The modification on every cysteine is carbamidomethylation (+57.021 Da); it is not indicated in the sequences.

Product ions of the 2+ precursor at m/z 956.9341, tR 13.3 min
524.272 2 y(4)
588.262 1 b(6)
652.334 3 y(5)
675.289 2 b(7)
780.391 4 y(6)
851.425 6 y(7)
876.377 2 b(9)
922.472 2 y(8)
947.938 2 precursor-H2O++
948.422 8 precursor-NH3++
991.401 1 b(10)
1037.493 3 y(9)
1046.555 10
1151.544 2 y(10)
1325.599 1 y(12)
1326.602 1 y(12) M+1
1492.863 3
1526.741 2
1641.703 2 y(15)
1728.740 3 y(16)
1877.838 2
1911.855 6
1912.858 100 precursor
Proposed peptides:
* AISDNSSSNN[Deamidated]AAQQEFTK (98%)
Mods: deamidation on N10; Molecular formula: C77H121N23O34; Calculated monoisotopic mass: 1911.8446 Da; Explained intensity: 87%; Bond coverage: 11 of 17; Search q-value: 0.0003; Order not fixed by the main ion series: A1-I2, D4-S6, E15-K18

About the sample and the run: This sample is of Phytophthora nicotianae origin. Experimental condition: material: zoospore flagella membrane fraction; time: zoospore stage; medium: V8 liquid medium, then 2% water agar for 7 days, zoospores released in water; extract: membrane-enriched (Mem-PER), SDS-PAGE gel band in-gel tryptic digest. Protease: trypsin. Note that the instrument was timsTOF Pro.